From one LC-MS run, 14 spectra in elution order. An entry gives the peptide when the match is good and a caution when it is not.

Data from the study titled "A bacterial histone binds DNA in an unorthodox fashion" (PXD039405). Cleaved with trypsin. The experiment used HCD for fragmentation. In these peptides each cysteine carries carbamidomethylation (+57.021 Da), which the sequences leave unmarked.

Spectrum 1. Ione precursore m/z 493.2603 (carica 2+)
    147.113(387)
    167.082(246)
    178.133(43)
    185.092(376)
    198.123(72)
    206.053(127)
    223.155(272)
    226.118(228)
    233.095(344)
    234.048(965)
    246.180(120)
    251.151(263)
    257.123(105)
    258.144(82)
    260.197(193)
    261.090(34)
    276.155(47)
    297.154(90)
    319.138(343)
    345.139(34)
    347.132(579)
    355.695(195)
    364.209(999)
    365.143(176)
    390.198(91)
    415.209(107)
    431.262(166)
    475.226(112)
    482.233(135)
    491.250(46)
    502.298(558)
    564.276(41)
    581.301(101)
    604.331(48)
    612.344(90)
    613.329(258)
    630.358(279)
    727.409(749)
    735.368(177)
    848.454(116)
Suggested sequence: HLMLTNEK
Certainty: confident, 99%
Competing matches: none close
Matched peaks:
mz,ion
147.113,y1+
223.155,a2+
251.151,b2+
258.144,y2-H2O+
276.155,y2+
390.198,y3+
491.250,y4+
604.331,y5+
735.368,y6+
848.454,y7+
Further peaks fit a co-eluting peptide: EMPQAGQVK, charge 2, m/z 494.25; its peaks: y2+ 246.180, b2+ 261.090, y4+ 431.262, y5+ 502.298, y6+ 630.358, y7+ 727.409

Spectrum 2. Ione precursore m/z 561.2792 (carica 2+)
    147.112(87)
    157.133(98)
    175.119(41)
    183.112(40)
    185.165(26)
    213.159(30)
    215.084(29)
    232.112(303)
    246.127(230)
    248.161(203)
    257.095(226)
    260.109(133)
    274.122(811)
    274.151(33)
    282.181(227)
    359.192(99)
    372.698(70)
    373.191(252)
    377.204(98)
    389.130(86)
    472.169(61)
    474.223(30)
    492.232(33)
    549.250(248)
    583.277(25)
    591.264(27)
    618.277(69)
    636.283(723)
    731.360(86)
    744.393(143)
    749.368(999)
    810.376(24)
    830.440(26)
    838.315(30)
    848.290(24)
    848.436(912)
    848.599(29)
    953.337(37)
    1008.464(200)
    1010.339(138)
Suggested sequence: LCVLSGDETK
Certainty: confident, 99%
Competing matches: none close
Matched peaks:
mz,ion
147.112,y1+
185.165,int(VL-CO)
213.159,int(VL)
246.127,a2+
248.161,y2+
274.122,b2+
359.192,y3-H2O+
373.191,b3+
377.204,y3+
389.130,int(SGDE)
474.223,y4-H2O+
492.232,y4+
549.250,y5+
618.277,y6-H2O+
636.283,y6+
731.360,y7-H2O+
749.368,y7+
848.436,y8+
1008.464,y9+

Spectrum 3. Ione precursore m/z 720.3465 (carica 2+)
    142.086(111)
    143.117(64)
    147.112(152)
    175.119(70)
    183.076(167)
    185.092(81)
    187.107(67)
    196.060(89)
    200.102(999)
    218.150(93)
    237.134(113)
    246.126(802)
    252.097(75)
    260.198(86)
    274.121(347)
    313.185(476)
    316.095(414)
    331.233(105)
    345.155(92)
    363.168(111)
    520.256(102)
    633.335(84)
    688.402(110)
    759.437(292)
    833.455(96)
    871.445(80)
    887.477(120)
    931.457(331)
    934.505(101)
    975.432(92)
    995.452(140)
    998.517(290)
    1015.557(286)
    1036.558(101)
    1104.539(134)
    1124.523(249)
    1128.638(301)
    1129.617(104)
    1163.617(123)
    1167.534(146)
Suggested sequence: EM(+15.99)GATTLSICNVK
Certainty: fairly confident, 90%
Competing matches: none close
Matched peaks:
mz,ion
147.112,y1+
316.095,b3-H2O+
520.256,y4+
633.335,y5+
833.455,y7+
934.505,y8+
1163.617,y11+
Further peaks fit a co-eluting peptide: AQIIQQAGNSVLAK, charge 2, m/z 720.91; its peaks: b2+ 200.102, y2+ 218.150, b3+ 313.185, y3+ 331.233, y7+ 688.402, y8+ 759.437, y10+ 1015.557, y11+ 1128.638

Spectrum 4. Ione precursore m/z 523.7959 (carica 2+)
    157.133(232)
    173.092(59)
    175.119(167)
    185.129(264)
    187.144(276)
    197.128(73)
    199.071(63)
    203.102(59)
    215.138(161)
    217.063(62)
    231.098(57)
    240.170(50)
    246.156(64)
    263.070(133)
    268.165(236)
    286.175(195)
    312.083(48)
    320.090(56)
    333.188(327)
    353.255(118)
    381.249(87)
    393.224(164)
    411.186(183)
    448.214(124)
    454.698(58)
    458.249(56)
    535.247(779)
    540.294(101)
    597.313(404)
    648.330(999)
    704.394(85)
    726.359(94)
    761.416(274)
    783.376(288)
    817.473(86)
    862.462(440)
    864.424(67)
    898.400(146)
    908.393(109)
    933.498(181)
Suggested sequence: LATLLSDASR
Certainty: confident, 99%
Competing matches: none close
Matched peaks:
mz,ion
157.133,a2+
173.092,int(AT)
175.119,y1+
185.129,b2+
187.144,int(TL-CO)
197.128,int(TL-H2O)
215.138,int(TL)
268.165,b3-H2O+
286.175,b3+
333.188,y3+
381.249,b4-H2O+
448.214,y4+
458.249,y9-H2O++
535.247,y5+
648.330,y6+
761.416,y7+
862.462,y8+
933.498,y9+
Further peaks fit a co-eluting peptide: M(+15.99)DGEGFFAR, charge 2, m/z 523.22; its peaks: y2+ 246.156, b2+ 263.070, b3+ 320.090, y3+ 393.224, y4+ 540.294, y5+ 597.313, y6+ 726.359, y7+ 783.376, y8+ 898.400

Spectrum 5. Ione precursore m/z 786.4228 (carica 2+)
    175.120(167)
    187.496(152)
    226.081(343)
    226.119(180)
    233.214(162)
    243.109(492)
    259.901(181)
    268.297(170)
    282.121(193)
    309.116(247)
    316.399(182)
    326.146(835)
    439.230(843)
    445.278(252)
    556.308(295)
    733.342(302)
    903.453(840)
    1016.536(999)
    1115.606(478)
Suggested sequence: NQTIVINTDQGIAGK
Certainty: fairly confident, 90%
Competing matches: none close
Matched peaks:
mz,ion
226.081,b2-NH3+
243.109,b2+
326.146,b3-H2O+
439.230,b4-H2O+
445.278,y5+
556.308,b5+
903.453,y9+
1016.536,y10+
1115.606,y11+

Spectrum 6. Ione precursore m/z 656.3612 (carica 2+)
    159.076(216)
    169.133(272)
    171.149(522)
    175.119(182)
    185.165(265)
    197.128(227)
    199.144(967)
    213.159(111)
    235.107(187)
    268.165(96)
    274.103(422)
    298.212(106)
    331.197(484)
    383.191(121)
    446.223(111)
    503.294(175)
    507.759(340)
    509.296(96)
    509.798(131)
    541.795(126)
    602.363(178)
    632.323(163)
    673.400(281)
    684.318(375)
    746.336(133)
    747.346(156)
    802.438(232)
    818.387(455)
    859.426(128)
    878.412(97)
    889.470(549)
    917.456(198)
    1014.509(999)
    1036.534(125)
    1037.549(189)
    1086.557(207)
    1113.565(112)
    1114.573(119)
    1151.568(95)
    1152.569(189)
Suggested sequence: VVVPVADSVDPSK
Certainty: confident, 99%
Competing matches: none close
Matched peaks:
mz,ion
169.133,int(VP-CO)
171.149,a2+
197.128,int(VP)
199.144,b2+
268.165,int(PVA)
298.212,b3+
331.197,y3+
383.191,int(PVAD)
446.223,y4+
507.759,y10++
632.323,y6+
747.346,y7+
818.387,y8+
917.456,y9+
1014.509,y10+
Further peaks fit a co-eluting peptide: SADFSEAVQTVR, charge 2, m/z 655.32; its peaks: b2+ 159.076, y1+ 175.119, b3+ 274.103, y4+ 503.294, y5+ 602.363, y6+ 673.400, y7+ 802.438, y8+ 889.470, y9+ 1036.534, y10+ 1151.568

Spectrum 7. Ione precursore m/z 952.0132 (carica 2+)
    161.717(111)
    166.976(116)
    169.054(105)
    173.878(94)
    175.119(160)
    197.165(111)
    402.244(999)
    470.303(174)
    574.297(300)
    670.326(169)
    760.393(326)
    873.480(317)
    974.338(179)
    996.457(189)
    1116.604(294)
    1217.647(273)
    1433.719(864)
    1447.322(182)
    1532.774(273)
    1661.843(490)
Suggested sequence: KIEVSETGSVLSVGDGVAR
Certainty: confident, 99%
Competing matches: none close
Matched peaks:
mz,ion
175.119,y1+
402.244,y4+
470.303,b4+
574.297,y6+
760.393,y8+
873.480,y9+
1116.604,y12+
1217.647,y13+
1433.719,y15+
1532.774,y16+
1661.843,y17+

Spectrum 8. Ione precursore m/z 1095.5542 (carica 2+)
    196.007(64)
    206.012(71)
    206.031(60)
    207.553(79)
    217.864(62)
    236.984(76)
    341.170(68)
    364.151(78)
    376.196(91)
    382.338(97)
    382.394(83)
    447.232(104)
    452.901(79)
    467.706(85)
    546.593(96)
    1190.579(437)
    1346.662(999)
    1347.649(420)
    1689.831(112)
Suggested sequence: LTSTVDNLGVTQENLSAANSR
Certainty: tentative, 60%
Competing matches: something unlisted - tentative, 40%
Matched peaks:
mz,ion
376.196,y3+
447.232,y4+
1190.579,y11+
1346.662,y13+

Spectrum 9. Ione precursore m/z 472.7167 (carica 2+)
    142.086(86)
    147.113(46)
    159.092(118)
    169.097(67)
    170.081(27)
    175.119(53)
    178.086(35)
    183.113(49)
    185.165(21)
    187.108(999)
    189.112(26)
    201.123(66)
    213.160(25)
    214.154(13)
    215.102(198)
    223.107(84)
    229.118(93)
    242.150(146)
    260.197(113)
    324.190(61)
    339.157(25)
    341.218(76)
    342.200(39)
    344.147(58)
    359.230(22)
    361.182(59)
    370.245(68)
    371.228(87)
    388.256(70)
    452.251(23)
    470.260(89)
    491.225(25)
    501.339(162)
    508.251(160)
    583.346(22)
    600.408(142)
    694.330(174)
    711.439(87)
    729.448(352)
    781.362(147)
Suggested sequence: YSWFGER
Certainty: confident, 99%
Competing matches: none close
Matched peaks:
mz,ion
159.092,W immonium
175.119,y1+
223.107,a2+
339.157,y5-NH3++
361.182,y3+
491.225,y4-NH3+
508.251,y4+
694.330,y5+
781.362,y6+
Further peaks fit a co-eluting peptide: DVEVLQIK, charge 2, m/z 472.28; its peaks: y1+ 147.113, b2+ 215.102, y2+ 260.197, b3+ 344.147, y3+ 388.256, y4+ 501.339, y5+ 600.408, y6+ 729.448

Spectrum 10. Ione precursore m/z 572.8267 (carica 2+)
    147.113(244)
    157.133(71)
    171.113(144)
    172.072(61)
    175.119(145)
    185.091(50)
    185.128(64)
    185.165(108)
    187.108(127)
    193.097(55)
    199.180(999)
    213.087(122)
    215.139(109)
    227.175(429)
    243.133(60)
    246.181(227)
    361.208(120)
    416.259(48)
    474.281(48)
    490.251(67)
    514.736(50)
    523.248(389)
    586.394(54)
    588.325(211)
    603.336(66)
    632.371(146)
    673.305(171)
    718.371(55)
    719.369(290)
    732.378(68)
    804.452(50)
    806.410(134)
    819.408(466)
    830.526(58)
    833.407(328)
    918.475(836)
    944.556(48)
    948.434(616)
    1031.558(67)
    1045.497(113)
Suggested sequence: IIVSELEDVK
Certainty: confident, 99%
Competing matches: none close
Matched peaks:
mz,ion
147.113,y1+
187.108,int(VS)
199.180,a2+
215.139,int(EL-CO)
227.175,b2+
243.133,int(EL)
246.181,y2+
361.208,y3+
490.251,y4+
603.336,y5+
732.378,y6+
819.408,y7+
918.475,y8+
1031.558,y9+
Further peaks fit a co-eluting peptide: TPDNMNWLR, charge 2, m/z 573.77; its peaks: y1+ 175.119, y3+ 474.281, y4+ 588.325, y5+ 719.369, y6+ 833.407, y7+ 948.434

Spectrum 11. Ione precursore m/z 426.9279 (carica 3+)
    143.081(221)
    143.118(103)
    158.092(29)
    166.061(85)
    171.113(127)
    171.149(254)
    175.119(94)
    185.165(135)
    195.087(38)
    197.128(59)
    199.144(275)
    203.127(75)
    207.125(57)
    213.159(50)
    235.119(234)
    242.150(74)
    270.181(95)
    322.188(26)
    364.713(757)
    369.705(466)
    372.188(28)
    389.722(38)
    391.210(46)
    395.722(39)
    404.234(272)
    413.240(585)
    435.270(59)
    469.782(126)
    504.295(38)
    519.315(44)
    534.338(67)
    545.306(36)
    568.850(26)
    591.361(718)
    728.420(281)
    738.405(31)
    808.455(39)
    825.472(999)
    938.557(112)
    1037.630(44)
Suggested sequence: AAVVLPHGVLFR
Certainty: confident, 99%
Competing matches: none close
Matched peaks:
mz,ion
143.081,b2+
143.118,int(AV-CO)
158.092,y1-NH3+
171.113,int(AV)
171.149,int(VV-CO)
175.119,y1+
185.165,int(VL-CO)
195.087,int(HG)
199.144,int(VV)
207.125,int(PH-CO)
213.159,int(VL)
235.119,int(PH)
242.150,b3+
270.181,int(AVV)
322.188,y2+
364.713,y6++
391.210,int(PHGV)
413.240,y7++
435.270,y3+
469.782,y8++
504.295,int(PHGVL)
519.315,y9++
534.338,y4+
568.850,y10++
591.361,y5+
728.420,y6+
825.472,y7+
938.557,y8+
1037.630,y9+

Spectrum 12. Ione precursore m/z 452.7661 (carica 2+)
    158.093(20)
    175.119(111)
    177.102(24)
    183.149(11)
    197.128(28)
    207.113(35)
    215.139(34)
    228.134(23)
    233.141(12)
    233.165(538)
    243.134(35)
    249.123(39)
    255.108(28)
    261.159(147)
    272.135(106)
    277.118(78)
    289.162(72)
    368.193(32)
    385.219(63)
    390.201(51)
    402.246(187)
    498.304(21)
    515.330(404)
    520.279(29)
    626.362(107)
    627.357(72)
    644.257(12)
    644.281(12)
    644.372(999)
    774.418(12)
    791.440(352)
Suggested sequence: LFEILNR
Certainty: confident, 99%
Competing matches: none close
Matched peaks:
mz,ion
158.093,y1-NH3+
175.119,y1+
215.139,int(EI-CO)
228.134,int(LN)
233.165,a2+
243.134,int(EI)
249.123,int(FE-CO)
261.159,b2+
272.135,y2-NH3+
277.118,int(FE)
289.162,y2+
385.219,y3-NH3+
390.201,b3+
402.246,y3+
498.304,y4-NH3+
515.330,y4+
626.362,y5-H2O+
644.372,y5+
774.418,y6-NH3+
791.440,y6+

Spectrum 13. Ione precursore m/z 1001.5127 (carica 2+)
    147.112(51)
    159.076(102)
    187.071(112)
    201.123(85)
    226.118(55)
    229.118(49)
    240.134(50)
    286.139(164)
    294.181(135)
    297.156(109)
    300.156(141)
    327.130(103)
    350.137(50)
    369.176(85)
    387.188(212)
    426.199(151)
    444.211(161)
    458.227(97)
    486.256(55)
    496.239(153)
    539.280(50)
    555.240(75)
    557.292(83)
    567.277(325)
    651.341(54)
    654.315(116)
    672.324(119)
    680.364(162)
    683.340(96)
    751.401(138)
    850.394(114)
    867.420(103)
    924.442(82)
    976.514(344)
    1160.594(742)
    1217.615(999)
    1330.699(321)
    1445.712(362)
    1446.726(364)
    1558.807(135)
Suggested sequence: GEVSALDLGPSPQALASDFK
Certainty: confident, 99%
Competing matches: none close
Matched peaks:
mz,ion
147.112,y1+
159.076,a2+
187.071,b2+
201.123,int(EV-CO)
226.118,int(PQ)
229.118,int(EV)
286.139,b3+
294.181,y2+
297.156,int(PQA)
300.156,int(ALD)
350.137,int(SDF)
387.188,int(EVSA)
426.199,b5-H2O+
444.211,b5+
496.239,y4+
539.280,b6-H2O+
557.292,b6+
567.277,y5+
654.315,b7-H2O+
672.324,b7+
680.364,y6+
751.401,y7+
976.514,y9+
1160.594,y11+
1217.615,y12+
1330.699,y13+
1558.807,y15+

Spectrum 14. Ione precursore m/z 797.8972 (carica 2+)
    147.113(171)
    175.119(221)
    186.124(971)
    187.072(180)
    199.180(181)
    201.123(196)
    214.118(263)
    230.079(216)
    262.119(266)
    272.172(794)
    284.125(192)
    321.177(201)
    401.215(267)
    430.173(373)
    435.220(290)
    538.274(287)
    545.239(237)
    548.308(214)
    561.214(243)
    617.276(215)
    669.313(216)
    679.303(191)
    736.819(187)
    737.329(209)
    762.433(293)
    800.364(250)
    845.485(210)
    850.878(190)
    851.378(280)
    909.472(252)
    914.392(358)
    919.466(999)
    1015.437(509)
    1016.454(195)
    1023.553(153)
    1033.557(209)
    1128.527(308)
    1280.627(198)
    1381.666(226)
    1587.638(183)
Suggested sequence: NVNDELM(+15.99)TLLNSSK via the M+1 peak
Certainty: fairly confident, 85%
Competing matches: something unlisted - doubtful, 15%
Matched peaks:
mz,ion
147.113,y1+
186.124,a2+
214.118,b2+
321.177,y3+
435.220,y4+
548.308,y5+
762.433,y7+
909.472,y8+
Further peaks fit a co-eluting peptide: EGFNMILDDGGDLTNMMHEPR, charge 3, m/z 798.02; its peaks: y1+ 175.119, b2+ 187.072, y2+ 272.172, y3+ 401.215, y4+ 538.274, y5+ 669.313, y7+ 914.392, y9+ 1128.527